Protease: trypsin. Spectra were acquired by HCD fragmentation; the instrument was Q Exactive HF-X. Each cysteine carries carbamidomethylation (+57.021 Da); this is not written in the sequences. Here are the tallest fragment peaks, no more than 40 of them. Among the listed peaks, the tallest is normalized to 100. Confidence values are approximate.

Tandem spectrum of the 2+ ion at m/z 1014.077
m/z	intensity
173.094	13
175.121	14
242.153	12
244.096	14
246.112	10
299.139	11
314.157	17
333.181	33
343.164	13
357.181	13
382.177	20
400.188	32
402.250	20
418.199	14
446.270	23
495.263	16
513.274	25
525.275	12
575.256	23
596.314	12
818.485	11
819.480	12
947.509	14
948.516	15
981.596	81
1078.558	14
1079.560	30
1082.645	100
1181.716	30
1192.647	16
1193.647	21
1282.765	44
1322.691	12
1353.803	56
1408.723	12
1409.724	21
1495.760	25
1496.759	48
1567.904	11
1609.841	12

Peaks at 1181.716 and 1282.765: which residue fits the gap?
The distance between the peaks is 101.049, which fits the residue mass of threonine (T), 101.048.

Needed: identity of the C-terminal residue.
R, that is, arginine.

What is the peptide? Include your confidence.
MSIQDVATVTPQQLINIR 0.90

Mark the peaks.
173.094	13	internal-AT
175.121	14	y1+
242.153	12	internal-IQ
244.096	14	internal-QD
246.112	10	?
299.139	11	?
314.157	17	b3-H2O+
333.181	33	?
343.164	13	internal-QDV
357.181	13	internal-IQD
382.177	20	?
400.188	32	?
402.250	20	y3+
418.199	14	?
446.270	23	?
495.263	16	?
513.274	25	?
525.275	12	?
575.256	23	b5+
596.314	12	?
818.485	11	?
819.480	12	?
947.509	14	?
948.516	15	?
981.596	81	y8+
1078.558	14	?
1079.560	30	?
1082.645	100	y9+
1181.716	30	y10+
1192.647	16	?
1193.647	21	?
1282.765	44	y11+
1322.691	12	?
1353.803	56	y12+
1408.723	12	?
1409.724	21	?
1495.760	25	b14-NH3+
1496.759	48	?
1567.904	11	y14+
1609.841	12	?

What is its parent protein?
DNA-directed RNA polymerase subunit beta (rpoB, A0AAW8RC42, Carnobacterium divergens), residues 442 to 459 (other genes whose proteins hold it: 1).